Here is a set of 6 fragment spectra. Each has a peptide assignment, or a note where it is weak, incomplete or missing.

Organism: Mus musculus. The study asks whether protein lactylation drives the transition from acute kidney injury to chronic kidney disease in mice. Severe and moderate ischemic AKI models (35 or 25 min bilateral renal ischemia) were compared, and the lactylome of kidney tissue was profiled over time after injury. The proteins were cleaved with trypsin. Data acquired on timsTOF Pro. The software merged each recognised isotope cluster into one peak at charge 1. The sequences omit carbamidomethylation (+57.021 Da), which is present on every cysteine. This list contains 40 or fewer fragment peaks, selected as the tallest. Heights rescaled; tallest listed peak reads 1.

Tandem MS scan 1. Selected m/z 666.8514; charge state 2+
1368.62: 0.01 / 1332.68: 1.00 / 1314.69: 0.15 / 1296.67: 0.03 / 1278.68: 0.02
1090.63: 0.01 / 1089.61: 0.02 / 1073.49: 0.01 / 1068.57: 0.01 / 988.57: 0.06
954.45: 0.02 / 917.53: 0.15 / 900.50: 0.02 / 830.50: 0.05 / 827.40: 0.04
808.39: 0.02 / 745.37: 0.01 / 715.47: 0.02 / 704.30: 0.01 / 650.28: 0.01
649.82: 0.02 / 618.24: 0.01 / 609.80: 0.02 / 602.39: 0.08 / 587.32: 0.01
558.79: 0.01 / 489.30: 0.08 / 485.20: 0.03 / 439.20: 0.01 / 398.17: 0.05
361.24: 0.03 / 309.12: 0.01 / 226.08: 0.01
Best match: ENTASDILQK[+86.0368]K (confidence 90%)
Intensity explained: 29%
Fragment matches:
1368.62: 0.01 [none] / 1332.68: 1.00 [none] / 1314.69: 0.15 [none] / 1296.67: 0.03 [none] / 1278.68: 0.02 [none]
1090.63: 0.01 [none] / 1089.61: 0.02 [y9] / 1073.49: 0.01 [none] / 1068.57: 0.01 [none] / 988.57: 0.06 [y8]
954.45: 0.02 [b9-H2O] / 917.53: 0.15 [y7] / 900.50: 0.02 [y7-NH3] / 830.50: 0.05 [y6] / 827.40: 0.04 [none]
808.39: 0.02 [none] / 745.37: 0.01 [none] / 715.47: 0.02 [none] / 704.30: 0.01 [none] / 650.28: 0.01 [none]
649.82: 0.02 [none] / 618.24: 0.01 [b6] / 609.80: 0.02 [none] / 602.39: 0.08 [y4] / 587.32: 0.01 [none]
558.79: 0.01 [none] / 489.30: 0.08 [y3] / 485.20: 0.03 [b5-H2O] / 439.20: 0.01 [none] / 398.17: 0.05 [b4-H2O]
361.24: 0.03 [y2] / 309.12: 0.01 [none] / 226.08: 0.01 [b2-H2O]

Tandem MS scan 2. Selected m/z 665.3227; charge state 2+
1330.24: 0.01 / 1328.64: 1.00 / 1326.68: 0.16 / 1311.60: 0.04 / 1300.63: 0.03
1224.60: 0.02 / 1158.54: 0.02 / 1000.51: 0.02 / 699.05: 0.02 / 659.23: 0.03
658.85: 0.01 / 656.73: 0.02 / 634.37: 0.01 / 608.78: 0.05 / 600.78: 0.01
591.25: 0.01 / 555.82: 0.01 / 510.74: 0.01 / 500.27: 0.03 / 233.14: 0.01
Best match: IGEK[+72.0211]YVDM[+15.9949]SAK isolated at M+1 (confidence 35%); IGEKYVDM[+15.9949]SAK[+72.0211] isolated at M+1 (confidence 5%); none of these (confidence 60%)
Same sequence; the site is what is uncertain.
Fragment matches (best match):
1330.24: 0.01 [none] / 1328.64: 1.00 [precursor] / 1326.68: 0.16 [none] / 1311.60: 0.04 [none] / 1300.63: 0.03 [none]
1224.60: 0.02 [none] / 1158.54: 0.02 [y9] / 1000.51: 0.02 [none] / 699.05: 0.02 [none] / 659.23: 0.03 [none]
658.85: 0.01 [none] / 656.73: 0.02 [none] / 634.37: 0.01 [none] / 608.78: 0.05 [none] / 600.78: 0.01 [none]
591.25: 0.01 [none] / 555.82: 0.01 [none] / 510.74: 0.01 [none] / 500.27: 0.03 [b4] / 233.14: 0.01 [none]

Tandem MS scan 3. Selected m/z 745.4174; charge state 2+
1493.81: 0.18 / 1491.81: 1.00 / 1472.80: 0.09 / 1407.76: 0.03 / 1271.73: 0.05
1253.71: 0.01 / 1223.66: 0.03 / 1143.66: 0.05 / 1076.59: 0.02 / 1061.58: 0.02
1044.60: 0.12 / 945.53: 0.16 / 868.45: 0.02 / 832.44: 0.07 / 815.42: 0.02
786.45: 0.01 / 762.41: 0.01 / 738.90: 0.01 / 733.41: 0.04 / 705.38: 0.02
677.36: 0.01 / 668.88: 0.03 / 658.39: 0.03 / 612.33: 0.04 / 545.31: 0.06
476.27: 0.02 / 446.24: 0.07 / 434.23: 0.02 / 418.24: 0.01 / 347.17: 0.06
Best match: FAQVVLQDLDK[+86.0368]K (confidence 90%)
Intensity explained: 32%
Fragment matches:
1493.81: 0.18 [none] / 1491.81: 1.00 [none] / 1472.80: 0.09 [none] / 1407.76: 0.03 [none] / 1271.73: 0.05 [y10]
1253.71: 0.01 [y10-H2O] / 1223.66: 0.03 [none] / 1143.66: 0.05 [y9] / 1076.59: 0.02 [none] / 1061.58: 0.02 [none]
1044.60: 0.12 [y8] / 945.53: 0.16 [y7] / 868.45: 0.02 [none] / 832.44: 0.07 [y6] / 815.42: 0.02 [y6-NH3]
786.45: 0.01 [b7] / 762.41: 0.01 [none] / 738.90: 0.01 [none] / 733.41: 0.04 [none] / 705.38: 0.02 [none]
677.36: 0.01 [none] / 668.88: 0.03 [none] / 658.39: 0.03 [b6] / 612.33: 0.04 [none] / 545.31: 0.06 [b5]
476.27: 0.02 [y3] / 446.24: 0.07 [b4] / 434.23: 0.02 [none] / 418.24: 0.01 [a4] / 347.17: 0.06 [b3]

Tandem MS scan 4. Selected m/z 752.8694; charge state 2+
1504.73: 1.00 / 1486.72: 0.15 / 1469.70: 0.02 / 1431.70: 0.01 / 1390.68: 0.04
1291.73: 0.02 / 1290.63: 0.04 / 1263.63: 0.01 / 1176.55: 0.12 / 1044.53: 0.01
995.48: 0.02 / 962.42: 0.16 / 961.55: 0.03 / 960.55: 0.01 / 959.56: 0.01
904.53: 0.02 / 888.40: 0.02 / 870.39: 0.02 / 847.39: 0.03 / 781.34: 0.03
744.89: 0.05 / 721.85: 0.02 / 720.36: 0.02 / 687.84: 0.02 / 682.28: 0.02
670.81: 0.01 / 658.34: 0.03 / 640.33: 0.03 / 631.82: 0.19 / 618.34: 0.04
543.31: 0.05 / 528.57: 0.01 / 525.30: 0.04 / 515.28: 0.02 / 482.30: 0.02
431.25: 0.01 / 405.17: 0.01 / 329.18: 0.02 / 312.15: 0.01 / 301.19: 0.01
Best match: GGTLK[+86.0368]DDDWGNIK (confidence 40%); none of these (confidence 60%)
Fragment matches:
1504.73: 1.00 [precursor] / 1486.72: 0.15 [none] / 1469.70: 0.02 [none] / 1431.70: 0.01 [none] / 1390.68: 0.04 [y11]
1291.73: 0.02 [none] / 1290.63: 0.04 [none] / 1263.63: 0.01 [none] / 1176.55: 0.12 [y9] / 1044.53: 0.01 [none]
995.48: 0.02 [none] / 962.42: 0.16 [y8] / 961.55: 0.03 [none] / 960.55: 0.01 [none] / 959.56: 0.01 [none]
904.53: 0.02 [none] / 888.40: 0.02 [b8] / 870.39: 0.02 [b8-H2O] / 847.39: 0.03 [y7] / 781.34: 0.03 [none]
744.89: 0.05 [none] / 721.85: 0.02 [none] / 720.36: 0.02 [none] / 687.84: 0.02 [none] / 682.28: 0.02 [none]
670.81: 0.01 [b12-H2O(2+)] / 658.34: 0.03 [b6] / 640.33: 0.03 [b6-H2O] / 631.82: 0.19 [none] / 618.34: 0.04 [none]
543.31: 0.05 [b5] / 528.57: 0.01 [none] / 525.30: 0.04 [b5-H2O] / 515.28: 0.02 [none] / 482.30: 0.02 [none]
431.25: 0.01 [none] / 405.17: 0.01 [none] / 329.18: 0.02 [b4] / 312.15: 0.01 [none] / 301.19: 0.01 [none]

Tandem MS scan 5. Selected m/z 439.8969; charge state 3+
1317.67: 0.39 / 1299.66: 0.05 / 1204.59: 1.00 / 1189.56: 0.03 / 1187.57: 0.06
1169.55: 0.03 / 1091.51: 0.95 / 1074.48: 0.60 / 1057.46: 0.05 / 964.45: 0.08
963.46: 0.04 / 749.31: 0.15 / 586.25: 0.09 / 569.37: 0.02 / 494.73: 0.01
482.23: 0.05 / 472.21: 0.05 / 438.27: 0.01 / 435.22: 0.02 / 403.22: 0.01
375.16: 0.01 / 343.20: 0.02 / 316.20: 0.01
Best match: ILQK[+86.0368]YNHCR (confidence 90%)
Intensity explained: 92%
Fragment matches:
1317.67: 0.39 [precursor] / 1299.66: 0.05 [none] / 1204.59: 1.00 [y8] / 1189.56: 0.03 [none] / 1187.57: 0.06 [y8-NH3]
1169.55: 0.03 [none] / 1091.51: 0.95 [y7] / 1074.48: 0.60 [y7-NH3] / 1057.46: 0.05 [none] / 964.45: 0.08 [none]
963.46: 0.04 [y6] / 749.31: 0.15 [y5] / 586.25: 0.09 [y4] / 569.37: 0.02 [b4] / 494.73: 0.01 [none]
482.23: 0.05 [y6(2+)] / 472.21: 0.05 [y3] / 438.27: 0.01 [none] / 435.22: 0.02 [none] / 403.22: 0.01 [none]
375.16: 0.01 [y5(2+)] / 343.20: 0.02 [internal-QK[+86.0368]] / 316.20: 0.01 [none]

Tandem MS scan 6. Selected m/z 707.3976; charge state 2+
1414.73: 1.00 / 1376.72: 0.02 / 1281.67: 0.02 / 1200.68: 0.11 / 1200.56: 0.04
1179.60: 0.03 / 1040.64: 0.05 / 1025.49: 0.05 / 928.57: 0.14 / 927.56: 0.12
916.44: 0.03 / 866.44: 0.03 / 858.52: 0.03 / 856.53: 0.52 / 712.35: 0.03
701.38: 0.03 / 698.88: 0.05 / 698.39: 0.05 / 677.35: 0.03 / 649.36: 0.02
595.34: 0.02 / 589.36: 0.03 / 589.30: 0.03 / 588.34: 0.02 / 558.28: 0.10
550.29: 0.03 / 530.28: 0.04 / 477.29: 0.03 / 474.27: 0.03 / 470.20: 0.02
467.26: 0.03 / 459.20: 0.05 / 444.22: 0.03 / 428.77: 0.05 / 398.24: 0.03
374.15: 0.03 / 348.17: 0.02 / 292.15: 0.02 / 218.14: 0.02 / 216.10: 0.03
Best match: VNCLAPGLIK[+72.0211]TR (confidence 85%); none of these (confidence 15%)
Intensity explained: 45%
Fragment matches:
1414.73: 1.00 [none] / 1376.72: 0.02 [none] / 1281.67: 0.02 [none] / 1200.68: 0.11 [y10] / 1200.56: 0.04 [none]
1179.60: 0.03 [none] / 1040.64: 0.05 [y9] / 1025.49: 0.05 [none] / 928.57: 0.14 [y8 M+1] / 927.56: 0.12 [y8]
916.44: 0.03 [none] / 866.44: 0.03 [none] / 858.52: 0.03 [none] / 856.53: 0.52 [y7] / 712.35: 0.03 [b7]
701.38: 0.03 [none] / 698.88: 0.05 [precursor-NH3(2+)] / 698.39: 0.05 [precursor-H2O(2+)] / 677.35: 0.03 [none] / 649.36: 0.02 [y11-NH3(2+)]
595.34: 0.02 [none] / 589.36: 0.03 [y4] / 589.30: 0.03 [none] / 588.34: 0.02 [none] / 558.28: 0.10 [b5]
550.29: 0.03 [none] / 530.28: 0.04 [a5] / 477.29: 0.03 [none] / 474.27: 0.03 [none] / 470.20: 0.02 [none]
467.26: 0.03 [none] / 459.20: 0.05 [internal-NCLA] / 444.22: 0.03 [none] / 428.77: 0.05 [y7(2+)] / 398.24: 0.03 [none]
374.15: 0.03 [b3] / 348.17: 0.02 [none] / 292.15: 0.02 [none] / 218.14: 0.02 [none] / 216.10: 0.03 [none]